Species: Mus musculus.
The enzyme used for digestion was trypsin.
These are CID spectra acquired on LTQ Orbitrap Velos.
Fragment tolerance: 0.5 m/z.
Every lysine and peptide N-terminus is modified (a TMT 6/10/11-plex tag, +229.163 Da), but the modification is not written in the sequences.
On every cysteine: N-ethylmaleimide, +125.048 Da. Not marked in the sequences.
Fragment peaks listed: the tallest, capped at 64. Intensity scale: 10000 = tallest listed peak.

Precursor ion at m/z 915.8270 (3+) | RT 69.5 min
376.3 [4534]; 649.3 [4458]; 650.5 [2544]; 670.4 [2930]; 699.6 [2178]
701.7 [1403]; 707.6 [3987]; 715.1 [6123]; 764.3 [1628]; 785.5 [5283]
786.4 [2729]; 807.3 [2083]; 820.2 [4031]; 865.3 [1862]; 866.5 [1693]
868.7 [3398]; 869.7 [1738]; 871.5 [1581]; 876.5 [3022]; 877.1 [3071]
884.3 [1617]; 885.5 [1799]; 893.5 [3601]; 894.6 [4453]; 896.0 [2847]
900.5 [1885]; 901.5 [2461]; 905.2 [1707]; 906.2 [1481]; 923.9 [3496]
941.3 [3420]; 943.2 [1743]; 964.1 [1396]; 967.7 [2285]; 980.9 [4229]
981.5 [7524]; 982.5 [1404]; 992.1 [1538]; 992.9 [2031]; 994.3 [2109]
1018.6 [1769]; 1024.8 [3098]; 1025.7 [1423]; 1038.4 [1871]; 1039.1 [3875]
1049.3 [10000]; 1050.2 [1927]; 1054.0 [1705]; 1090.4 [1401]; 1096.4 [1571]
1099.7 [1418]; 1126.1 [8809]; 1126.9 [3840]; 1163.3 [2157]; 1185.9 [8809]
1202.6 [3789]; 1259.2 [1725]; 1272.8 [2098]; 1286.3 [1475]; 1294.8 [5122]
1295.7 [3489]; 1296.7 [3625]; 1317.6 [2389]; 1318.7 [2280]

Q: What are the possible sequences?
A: {"LLVDDDRGVSEPLLETDTGDK": "firm, 99%"}

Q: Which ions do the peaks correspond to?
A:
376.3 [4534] y(1); 649.3 [4458] y(4); 650.5 [2544] ?; 670.4 [2930] b(4); 699.6 [2178] ?
701.7 [1403] ?; 707.6 [3987] ?; 715.1 [6123] b(11)++; 764.3 [1628] y(5) or y(19)+++; 785.5 [5283] b(5)
786.4 [2729] b(5) 13C; 807.3 [2083] ?; 820.2 [4031] b(13)++; 865.3 [1862] y(6); 866.5 [1693] ?
868.7 [3398] ?; 869.7 [1738] ?; 871.5 [1581] ?; 876.5 [3022] b(14)++; 877.1 [3071] ?
884.3 [1617] ?; 885.5 [1799] ?; 893.5 [3601] ?; 894.6 [4453] ?; 896.0 [2847] ?
900.5 [1885] b(6); 901.5 [2461] ?; 905.2 [1707] ?; 906.2 [1481] ?; 923.9 [3496] y(15)++
941.3 [3420] b(15)++; 943.2 [1743] ?; 964.1 [1396] ?; 967.7 [2285] ?; 980.9 [4229] ?
981.5 [7524] y(16)++; 982.5 [1404] ?; 992.1 [1538] ?; 992.9 [2031] ?; 994.3 [2109] y(7)
1018.6 [1769] ?; 1024.8 [3098] ?; 1025.7 [1423] ?; 1038.4 [1871] ?; 1039.1 [3875] ?
1049.3 [10000] b(17)++; 1050.2 [1927] ?; 1054.0 [1705] ?; 1090.4 [1401] ?; 1096.4 [1571] y(18)++
1099.7 [1418] b(18)++; 1126.1 [8809] ?; 1126.9 [3840] ?; 1163.3 [2157] ?; 1185.9 [8809] b(20)++
1202.6 [3789] ?; 1259.2 [1725] ?; 1272.8 [2098] ?; 1286.3 [1475] ?; 1294.8 [5122] ?
1295.7 [3489] ?; 1296.7 [3625] ?; 1317.6 [2389] y(10); 1318.7 [2280] y(10) 13C

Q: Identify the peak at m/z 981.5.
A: What appears at m/z 981.5 is y(16)++, namely the last 16 residues (DRGVSEPLLETDTGDK), charge 2+.